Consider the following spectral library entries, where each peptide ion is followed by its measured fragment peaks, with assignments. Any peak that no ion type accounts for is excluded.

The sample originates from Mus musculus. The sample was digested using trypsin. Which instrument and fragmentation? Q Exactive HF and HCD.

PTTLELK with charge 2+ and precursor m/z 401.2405
102.0550 : 16 = E immonium
129.1024 : 100 = y1-H2O
130.0865 : 75 = y1-NH3
147.1129 : 100 = y1
171.1127 : 39 = a2
181.0965 : 7 = b2-H2O
199.1073 : 14 = b2
260.1967 : 45 = y2
282.1441 : 9 = b3-H2O
344.1815 : 11 = int(TLE)
445.2293 : 12 = int(TTLE)
502.3236 : 8 = y4
603.3751 : 27 = y5
704.4206 : 53 = y6
Certainty: good

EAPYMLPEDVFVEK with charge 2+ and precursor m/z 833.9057
102.0556 : 2 = a1
104.0533 : 2 = M immonium
120.0811 : 8 = F immonium
129.1023 : 5 = y1-H2O
130.0864 : 3 = y1-NH3
136.0758 : 7 = Y immonium
147.1129 : 6 = y1
173.0924 : 7 = a2
183.0759 : 2 = b2-H2O
201.0873 : 5 = b2
233.1285 : 31 = int(PY-CO)
258.1450 : 4 = y2-H2O
261.1234 : 42 = int(PY)
276.1560 : 4 = y2
280.1295 : 8 = b3-H2O
295.1113 : 3 = int(YM)
298.1396 : 3 = b3
342.1293 : 6 = int(PED)
375.2236 : 4 = y3
392.1640 : 42 = int(PYM)
441.1983 : 7 = int(PEDV)
443.1930 : 23 = b4-H2O
481.7467 : 3 = y8²⁺
505.2491 : 9 = int(PYML)
522.2932 : 11 = y4
588.2681 : 11 = int(PEDVF)
592.2441 : 5 = b5
621.3618 : 8 = y5
677.3350 : 2 = a6
687.3329 : 9 = int(PEDVFV)
705.3263 : 4 = b6
733.8663 : 5 = y12²⁺
734.3677 : 5 = y12²⁺+i
736.3919 : 4 = y6
865.4335 : 2 = y7
944.4695 : 3 = y8-H2O
945.4590 : 2 = y8-NH3
962.4846 : 100 = y8
1075.5680 : 27 = y9
1206.6108 : 20 = y10
1369.6750 : 7 = y11
1466.7371 : 3 = y12
Certainty: firm